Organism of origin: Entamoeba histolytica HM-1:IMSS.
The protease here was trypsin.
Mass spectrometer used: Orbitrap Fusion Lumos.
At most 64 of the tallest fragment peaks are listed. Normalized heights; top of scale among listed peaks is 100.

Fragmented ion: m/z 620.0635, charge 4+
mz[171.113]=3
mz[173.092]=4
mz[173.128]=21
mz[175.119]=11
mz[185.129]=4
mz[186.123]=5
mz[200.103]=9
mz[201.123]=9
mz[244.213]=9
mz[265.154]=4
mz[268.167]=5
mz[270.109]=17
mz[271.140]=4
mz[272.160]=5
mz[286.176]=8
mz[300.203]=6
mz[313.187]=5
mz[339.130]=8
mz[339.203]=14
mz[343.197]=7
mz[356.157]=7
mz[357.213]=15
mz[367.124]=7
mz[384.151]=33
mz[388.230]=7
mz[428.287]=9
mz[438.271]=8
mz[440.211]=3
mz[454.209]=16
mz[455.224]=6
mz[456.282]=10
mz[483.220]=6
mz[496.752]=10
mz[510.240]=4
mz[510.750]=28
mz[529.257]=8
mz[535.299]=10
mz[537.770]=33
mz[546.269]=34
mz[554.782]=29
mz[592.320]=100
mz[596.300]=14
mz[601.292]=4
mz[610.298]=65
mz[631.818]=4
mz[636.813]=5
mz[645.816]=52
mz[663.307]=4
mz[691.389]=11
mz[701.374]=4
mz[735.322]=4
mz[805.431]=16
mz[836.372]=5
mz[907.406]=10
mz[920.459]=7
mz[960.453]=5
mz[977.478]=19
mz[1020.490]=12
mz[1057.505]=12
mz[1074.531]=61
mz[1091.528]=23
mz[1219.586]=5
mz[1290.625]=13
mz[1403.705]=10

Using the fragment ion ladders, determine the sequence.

The neutral mass is 2476.225 Da for the 4+ precursor at m/z 620.0635.

y fragments, read from the C-terminus, starting with one water and one proton (19.018):
y1 175.119: +156.101 = R
y3 388.230: +213.111 = a gap consistent with G + R, or N + V
y4 535.299: +147.069 = F
y5 592.320: +57.021 = G
y6 691.389: +99.069 = V
y7 805.431: +114.042 = N
y8 920.459: +115.028 = D
y9 977.478: +57.019 = G
y10 1074.531: +97.053 = P
From: last y ion; to: whole peptide (MH+); difference: 1402.70 = a gap, not read here

b fragments, read from the N-terminus, starting with one proton (1.007):
b2 201.123: +200.116 = a gap consistent with L/I + S, or T + V
b? 735.322: +534.199 = a gap, not read here
b? 836.372: +101.050 = T
b? 907.406: +71.034 = A
b? 1020.490: +113.084 = L/I
b? 1091.528: +71.038 = A
b? 1219.586: +128.058 = Q
b? 1290.625: +71.039 = A
b? 1403.705: +113.080 = L/I

Reading, N- to C-terminus: [gap 200.116][gap 534.199]TALAQALPGDNVGF[gap 213.111]R (unresolved stretches are given as masses). L = Leu or Ile.

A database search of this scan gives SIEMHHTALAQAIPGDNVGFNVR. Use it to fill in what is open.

SI accounts for the 200.116 gap (calc. 200.116).
EMHH accounts for the 534.199 gap (calc. 534.201).
NV accounts for the 213.111 gap (calc. 213.111).
The peptide's calculated mass is 2476.228 Da.

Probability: 0.99
Fragment annotation: internal-TA 173.09; a2 173.13; y1 175.12; internal-AL 185.13; internal-AQ 200.10; b2 201.12; internal-IPG 268.17; internal-PGD 270.11; internal-AQA 271.14; internal-TAL 286.18; internal-LAQ 313.19; internal-AIPG 339.20; internal-TALA 357.21; internal-PGDN 384.15; y3 388.23; b8++ 454.21; internal-PGDNV 483.22; b9++ 510.75; y10-NH3++ 529.26; y4 535.30; y10++ 537.77; b10++ 546.27; y5 592.32; b11-H2O++ 601.29; b11++ 610.30; b12-H2O++ 636.81; b12++ 645.82; y6 691.39; b6 735.32; y7 805.43; b7 836.37; b8 907.41; y8 920.46; y9-NH3 960.45; y9 977.48; b9 1020.49; y10-NH3 1057.51; y10 1074.53; b10 1091.53; b11 1219.59; b12 1290.63; b13 1403.71